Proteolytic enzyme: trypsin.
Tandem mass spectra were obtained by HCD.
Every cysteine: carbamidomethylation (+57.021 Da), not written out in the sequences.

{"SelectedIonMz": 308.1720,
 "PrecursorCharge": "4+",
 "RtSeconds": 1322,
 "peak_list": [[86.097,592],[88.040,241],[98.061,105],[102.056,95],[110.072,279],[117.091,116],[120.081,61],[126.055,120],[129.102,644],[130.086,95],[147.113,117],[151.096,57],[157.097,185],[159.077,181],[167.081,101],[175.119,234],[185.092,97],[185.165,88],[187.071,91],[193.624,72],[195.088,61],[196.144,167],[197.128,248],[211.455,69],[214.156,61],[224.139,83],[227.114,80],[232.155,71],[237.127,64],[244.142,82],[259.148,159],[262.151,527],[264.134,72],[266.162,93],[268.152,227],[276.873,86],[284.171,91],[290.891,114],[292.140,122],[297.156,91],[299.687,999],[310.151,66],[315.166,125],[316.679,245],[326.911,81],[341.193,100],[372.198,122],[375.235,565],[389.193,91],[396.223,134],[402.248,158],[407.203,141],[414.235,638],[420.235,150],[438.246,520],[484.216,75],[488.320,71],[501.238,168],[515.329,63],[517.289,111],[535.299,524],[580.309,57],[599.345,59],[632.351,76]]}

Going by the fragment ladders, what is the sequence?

Precursor m/z 308.1720 at 4+ works out to 1228.659 Da neutral mass.

The y-ion series, read from the C-terminus, with a start of 19.018 (water plus a proton):
y1 147.113: +128.095 = K
y2 284.171: +137.058 = H
y3 341.193: +57.022 = G
y4 438.246: +97.053 = P
y5 535.299: +97.053 = P
y6 632.351: +97.052 = P
How far from the last y ion to MH+? 597.32 = a stretch of undetermined residues

b series, reading in from the N-terminus, initial value a proton (1.007):
b? 187.071: +186.064 = a gap that could be W, or A + D, or E + G
b? 315.166: +128.095 = K
b? 414.235: +99.069 = V

From b 414.235, y 632.351 and the neutral mass: 184.09 = a gap that could be P + S

Combined: {186.064}KV{184.09}PPPGHK. These steps give only the mass of each gap.

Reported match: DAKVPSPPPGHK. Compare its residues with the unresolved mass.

The gap of 186.064 is DA, calculated 186.064.
The gap of 184.09 is PS, calculated 184.085.
Total: 1228.656 Da calculated, 1228.659 Da from the precursor.

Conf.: 0.99
Fragment annotation: {"88.04": "a(1)", "110.07": "immonium H", "129.10": "y(1)-H2O", "130.09": "y(1)-NH3", "147.11": "y(1)", "159.08": "a(2)", "187.07": "b(2)", "211.46": "y(6)+++", "266.16": "y(2)-H2O", "268.15": "y(5)++", "284.17": "y(2)", "292.14": "internal PGH", "297.16": "b(3)-H2O", "315.17": "b(3)", "316.68": "y(6)++", "341.19": "y(3)", "389.19": "internal PPGH", "396.22": "b(4)-H2O", "414.24": "b(4)", "420.24": "y(4)-H2O", "438.25": "y(4)", "535.30": "y(5)", "580.31": "b(6)-H2O", "632.35": "y(6)"}